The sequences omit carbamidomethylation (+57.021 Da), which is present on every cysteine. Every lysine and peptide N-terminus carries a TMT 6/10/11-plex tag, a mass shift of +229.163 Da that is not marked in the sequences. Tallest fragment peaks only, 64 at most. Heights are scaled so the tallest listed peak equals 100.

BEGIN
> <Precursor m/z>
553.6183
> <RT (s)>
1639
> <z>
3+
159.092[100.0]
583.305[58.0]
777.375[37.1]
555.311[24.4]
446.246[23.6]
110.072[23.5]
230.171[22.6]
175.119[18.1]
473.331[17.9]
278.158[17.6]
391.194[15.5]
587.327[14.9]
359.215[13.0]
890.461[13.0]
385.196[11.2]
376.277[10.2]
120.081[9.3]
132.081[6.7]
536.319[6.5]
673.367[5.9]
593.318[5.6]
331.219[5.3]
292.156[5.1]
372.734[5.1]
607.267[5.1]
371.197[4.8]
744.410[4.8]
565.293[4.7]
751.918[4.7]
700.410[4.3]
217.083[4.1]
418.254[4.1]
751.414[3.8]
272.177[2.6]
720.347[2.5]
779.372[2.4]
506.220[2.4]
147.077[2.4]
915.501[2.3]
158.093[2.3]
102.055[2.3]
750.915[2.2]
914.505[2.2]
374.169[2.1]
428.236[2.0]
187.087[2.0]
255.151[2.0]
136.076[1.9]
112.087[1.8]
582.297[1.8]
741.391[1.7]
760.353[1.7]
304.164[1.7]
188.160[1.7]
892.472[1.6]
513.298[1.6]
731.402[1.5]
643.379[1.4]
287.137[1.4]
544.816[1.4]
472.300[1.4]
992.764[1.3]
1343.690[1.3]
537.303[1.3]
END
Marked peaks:
- 175.119: y1
- 304.164: y2
- 391.194: y3
- 506.220: y4
- 607.267: y5
- 720.347: y6
- 777.375: y7
- 890.461: y8
- 359.215: b1
- 446.246: b2
- 583.305: b3
- 292.156: b3²⁺
- 385.196: b4²⁺
- 158.093: y1-NH3
- 287.137: y2-NH3
- 374.169: y3-NH3
- 760.353: y7-NH3
- 428.236: b2-H2O
- 565.293: b3-H2O
- 331.219: a1
- 418.254: a2
- 555.311: a3
- 217.083: int. TD
- 102.055: E immonium
- 110.072: H immonium
- 112.087: R-NH3 immonium
- 159.092: W immonium
- 230.171: whole tag
Sequence: ESHWIGLTDSER (confidence 0.99)
Chemical formula: C69[13C]4H112N19[15N]O24 | Cleavages seen: 11 of 11 | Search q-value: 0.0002 | From protein: Collectin-12 (COLEC12, Q5KU26) | Neutral mass: 1657.833 Da | Order taken from the database: none

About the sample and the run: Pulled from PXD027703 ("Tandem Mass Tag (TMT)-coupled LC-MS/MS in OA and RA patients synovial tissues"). Origin (species): Homo sapiens. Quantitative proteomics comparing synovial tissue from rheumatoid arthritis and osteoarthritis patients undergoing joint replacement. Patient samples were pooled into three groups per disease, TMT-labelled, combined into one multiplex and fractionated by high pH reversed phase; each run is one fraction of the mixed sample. Protease: trypsin. For these measurements the instrument was Q Exactive and fragmentation was done by HCD.